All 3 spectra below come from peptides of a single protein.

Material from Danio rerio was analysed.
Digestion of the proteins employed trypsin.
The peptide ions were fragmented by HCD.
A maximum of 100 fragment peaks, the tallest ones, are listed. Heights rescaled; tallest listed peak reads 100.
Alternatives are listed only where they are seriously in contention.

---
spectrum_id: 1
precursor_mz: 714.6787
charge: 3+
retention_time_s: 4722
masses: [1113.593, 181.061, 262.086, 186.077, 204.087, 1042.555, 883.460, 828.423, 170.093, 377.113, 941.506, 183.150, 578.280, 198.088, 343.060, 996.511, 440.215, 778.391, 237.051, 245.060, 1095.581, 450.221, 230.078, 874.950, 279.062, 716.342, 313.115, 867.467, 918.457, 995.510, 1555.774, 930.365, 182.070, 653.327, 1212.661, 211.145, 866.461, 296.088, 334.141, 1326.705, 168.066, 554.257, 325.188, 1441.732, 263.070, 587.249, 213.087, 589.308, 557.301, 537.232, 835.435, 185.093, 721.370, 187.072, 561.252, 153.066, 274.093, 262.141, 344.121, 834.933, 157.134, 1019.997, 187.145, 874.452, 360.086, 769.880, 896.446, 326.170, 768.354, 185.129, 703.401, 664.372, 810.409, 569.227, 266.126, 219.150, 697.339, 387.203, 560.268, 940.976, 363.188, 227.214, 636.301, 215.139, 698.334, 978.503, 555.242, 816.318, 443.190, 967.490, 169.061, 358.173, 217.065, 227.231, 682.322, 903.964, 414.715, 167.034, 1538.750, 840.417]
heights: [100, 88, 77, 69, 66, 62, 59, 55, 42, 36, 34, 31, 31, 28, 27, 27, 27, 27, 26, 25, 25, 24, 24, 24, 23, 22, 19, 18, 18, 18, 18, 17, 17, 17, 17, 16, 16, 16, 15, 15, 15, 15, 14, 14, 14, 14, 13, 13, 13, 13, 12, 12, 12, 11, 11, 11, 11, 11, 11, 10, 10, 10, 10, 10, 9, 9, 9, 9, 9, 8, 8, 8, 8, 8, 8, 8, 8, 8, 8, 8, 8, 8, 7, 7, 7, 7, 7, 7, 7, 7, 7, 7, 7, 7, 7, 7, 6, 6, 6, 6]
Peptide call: NM(ox)DPLNDNVATLLHQSTDK [0.99]
Annotated peaks:
| m/z | ion |
|---|---|
| 262.141 | y(2) |
| 363.188 | y(3) |
| 450.221 | y(4) |
| 578.280 | y(5) |
| 358.173 | y(6)++ |
| 828.423 | y(7) |
| 414.715 | y(7)++ |
| 941.506 | y(8) |
| 1042.555 | y(9) |
| 1113.593 | y(10) |
| 557.301 | y(10)++ |
| 1212.661 | y(11) |
| 1326.705 | y(12) |
| 1441.732 | y(13) |
| 721.370 | y(13)++ |
| 1555.774 | y(14) |
| 778.391 | y(14)++ |
| 834.933 | y(15)++ |
| 883.460 | y(16)++ |
| 589.308 | y(16)+++ |
| 940.976 | y(17)++ |
| 262.086 | b(2) |
| 377.113 | b(3) |
| 587.249 | b(5) |
| 816.318 | b(7) |
| 930.365 | b(8) |
| 560.268 | y(5)-H2O |
| 561.252 | y(5)-NH3 |
| 810.409 | y(7)-H2O |
| 1095.581 | y(10)-H2O |
| 1538.750 | y(14)-NH3 |
| 769.880 | y(14)-NH3++ |
| 874.452 | y(16)-H2O++ |
| 874.950 | y(16)-NH3++ |
| 198.088 | b(2)-CH4SO |
| 245.060 | b(2)-NH3 |
| 313.115 | b(3)-CH4SO |
| 360.086 | b(3)-NH3 |
| 183.150 | int PL-CO |
| 185.093 | int DP-CO |
| 187.145 | int TL-CO |
| 211.145 | int PL |
| 213.087 | int DP |
| 215.139 | int TL |
| 230.078 | int ND |
| 263.070 | int M(ox)D |
| 266.126 | int HQ |
| 325.188 | int PLN |
| 326.170 | int DPL |
| 344.121 | int NDN |
| 440.215 | int DPLN |
| 443.190 | int NDNV |
| 554.257 | int PLNDN |
| 653.327 | int PLNDNV |
| 835.435 | y(15)++ 13C |

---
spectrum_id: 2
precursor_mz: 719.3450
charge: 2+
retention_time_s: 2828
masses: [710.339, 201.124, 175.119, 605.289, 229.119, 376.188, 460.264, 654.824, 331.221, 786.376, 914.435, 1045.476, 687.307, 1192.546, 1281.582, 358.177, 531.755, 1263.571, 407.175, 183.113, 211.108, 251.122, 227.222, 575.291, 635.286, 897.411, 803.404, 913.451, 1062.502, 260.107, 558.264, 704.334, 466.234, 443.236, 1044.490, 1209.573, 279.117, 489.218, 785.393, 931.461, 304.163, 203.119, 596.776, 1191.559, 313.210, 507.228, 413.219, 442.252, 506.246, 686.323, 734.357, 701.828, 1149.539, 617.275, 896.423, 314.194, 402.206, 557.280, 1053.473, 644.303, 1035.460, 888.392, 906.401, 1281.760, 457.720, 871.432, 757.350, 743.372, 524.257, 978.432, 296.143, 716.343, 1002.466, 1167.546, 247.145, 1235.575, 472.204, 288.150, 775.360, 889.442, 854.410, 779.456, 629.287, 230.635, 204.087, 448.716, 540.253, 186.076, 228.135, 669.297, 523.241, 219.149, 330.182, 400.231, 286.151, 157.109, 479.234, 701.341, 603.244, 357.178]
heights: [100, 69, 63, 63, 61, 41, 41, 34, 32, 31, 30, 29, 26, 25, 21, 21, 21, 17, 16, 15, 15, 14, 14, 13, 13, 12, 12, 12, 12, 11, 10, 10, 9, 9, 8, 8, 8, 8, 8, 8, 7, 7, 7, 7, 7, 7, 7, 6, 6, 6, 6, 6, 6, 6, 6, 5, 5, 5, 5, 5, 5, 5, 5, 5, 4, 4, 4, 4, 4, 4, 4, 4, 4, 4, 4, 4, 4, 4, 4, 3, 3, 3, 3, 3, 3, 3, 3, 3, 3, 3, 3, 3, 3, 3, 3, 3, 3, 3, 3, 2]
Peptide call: EVFMQVEDERR [0.99]
Annotated peaks:
| m/z | ion |
|---|---|
| 175.119 | y(1) |
| 331.221 | y(2) |
| 460.264 | y(3) |
| 575.291 | y(4) |
| 704.334 | y(5) |
| 803.404 | y(6) |
| 402.206 | y(6)++ |
| 931.461 | y(7) |
| 466.234 | y(7)++ |
| 1062.502 | y(8) |
| 531.755 | y(8)++ |
| 1209.573 | y(9) |
| 605.289 | y(9)++ |
| 654.824 | y(10)++ |
| 229.119 | b(2) |
| 376.188 | b(3) |
| 507.228 | b(4) |
| 635.286 | b(5) |
| 734.357 | b(6) |
| 978.432 | b(8) |
| 1263.571 | b(10) |
| 157.109 | y(1)-H2O |
| 313.210 | y(2)-H2O |
| 314.194 | y(2)-NH3 |
| 442.252 | y(3)-H2O |
| 443.236 | y(3)-NH3 |
| 557.280 | y(4)-H2O |
| 558.264 | y(4)-NH3 |
| 686.323 | y(5)-H2O |
| 687.307 | y(5)-NH3 |
| 785.393 | y(6)-H2O |
| 786.376 | y(6)-NH3 |
| 913.451 | y(7)-H2O |
| 914.435 | y(7)-NH3 |
| 457.720 | y(7)-NH3++ |
| 1044.490 | y(8)-H2O |
| 1045.476 | y(8)-NH3 |
| 523.241 | y(8)-NH3++ |
| 1191.559 | y(9)-H2O |
| 1192.546 | y(9)-NH3 |
| 596.776 | y(9)-NH3++ |
| 211.108 | b(2)-H2O |
| 358.177 | b(3)-H2O |
| 489.218 | b(4)-H2O |
| 617.275 | b(5)-H2O |
| 716.343 | b(6)-H2O |
| 201.124 | a(2) |
| 479.234 | a(4) |
| 1235.575 | a(10) |
| 710.339 | p-H2O++ |
| 219.149 | int VF-CO |
| 228.135 | int QV |
| 247.145 | int VF |
| 251.122 | int FM-CO |
| 260.107 | int MQ |
| 279.117 | int FM |
| 286.151 | int ER |
| 357.178 | int QVE |
| 407.175 | int FMQ |
| 472.204 | int QVED |
| 506.246 | int VFMQ |

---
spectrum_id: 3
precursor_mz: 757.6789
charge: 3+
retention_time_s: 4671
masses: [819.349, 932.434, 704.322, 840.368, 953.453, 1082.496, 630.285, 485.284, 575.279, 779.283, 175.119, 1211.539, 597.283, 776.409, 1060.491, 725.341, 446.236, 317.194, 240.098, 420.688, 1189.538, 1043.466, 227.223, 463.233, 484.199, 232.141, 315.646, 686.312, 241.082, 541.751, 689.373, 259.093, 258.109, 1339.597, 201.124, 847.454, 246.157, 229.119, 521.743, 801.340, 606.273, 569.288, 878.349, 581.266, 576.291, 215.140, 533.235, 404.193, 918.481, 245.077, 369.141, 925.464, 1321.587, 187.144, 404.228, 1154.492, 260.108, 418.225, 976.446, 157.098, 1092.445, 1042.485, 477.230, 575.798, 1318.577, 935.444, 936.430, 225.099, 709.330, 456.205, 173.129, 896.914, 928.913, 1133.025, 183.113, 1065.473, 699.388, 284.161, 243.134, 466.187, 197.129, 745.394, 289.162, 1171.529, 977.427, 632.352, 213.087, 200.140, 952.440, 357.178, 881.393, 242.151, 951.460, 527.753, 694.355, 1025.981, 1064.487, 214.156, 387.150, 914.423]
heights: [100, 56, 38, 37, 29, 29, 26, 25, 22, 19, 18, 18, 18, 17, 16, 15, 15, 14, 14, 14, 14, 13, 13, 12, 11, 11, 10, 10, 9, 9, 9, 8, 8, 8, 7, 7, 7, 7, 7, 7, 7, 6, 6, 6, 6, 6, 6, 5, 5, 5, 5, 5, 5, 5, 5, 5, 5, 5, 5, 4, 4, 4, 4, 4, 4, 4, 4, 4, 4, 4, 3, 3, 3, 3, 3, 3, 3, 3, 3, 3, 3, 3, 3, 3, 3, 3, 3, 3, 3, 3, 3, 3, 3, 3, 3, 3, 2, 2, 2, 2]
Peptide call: MQSHIQDLEEQLDEEEAAR [0.99]
Annotated peaks:
| m/z | ion |
|---|---|
| 175.119 | y(1) |
| 246.157 | y(2) |
| 317.194 | y(3) |
| 446.236 | y(4) |
| 575.279 | y(5) |
| 704.322 | y(6) |
| 819.349 | y(7) |
| 932.434 | y(8) |
| 1060.491 | y(9) |
| 1189.538 | y(10) |
| 1318.577 | y(11) |
| 260.108 | b(2) |
| 484.199 | b(4) |
| 597.283 | b(5) |
| 725.341 | b(6) |
| 840.368 | b(7) |
| 420.688 | b(7)++ |
| 953.453 | b(8) |
| 477.230 | b(8)++ |
| 1082.496 | b(9) |
| 541.751 | b(9)++ |
| 1211.539 | b(10) |
| 606.273 | b(10)++ |
| 1339.597 | b(11) |
| 686.312 | y(6)-H2O |
| 801.340 | y(7)-H2O |
| 914.423 | y(8)-H2O |
| 1042.485 | y(9)-H2O |
| 1043.466 | y(9)-NH3 |
| 521.743 | y(9)-H2O++ |
| 1171.529 | y(10)-H2O |
| 466.187 | b(4)-H2O |
| 935.444 | b(8)-H2O |
| 936.430 | b(8)-NH3 |
| 1064.487 | b(9)-H2O |
| 1065.473 | b(9)-NH3 |
| 533.235 | b(9)-NH3++ |
| 1321.587 | b(11)-H2O |
| 456.205 | a(4) |
| 569.288 | a(5) |
| 201.124 | int DL-CO |
| 214.156 | int IQ-CO |
| 215.140 | int LE-CO |
| 225.099 | int SH |
| 229.119 | int DL |
| 240.098 | int EQ-H2O |
| 241.082 | int EE-H2O |
| 242.151 | int IQ |
| 243.134 | int LE |
| 245.077 | int DE |
| 258.109 | int EQ |
| 259.093 | int EE |
| 357.178 | int IQD |
| 369.141 | int EEQ-H2O |
| 387.150 | int EEQ |

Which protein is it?
Myosin-10 isoform X1 (myh10, A0A8M3BA62).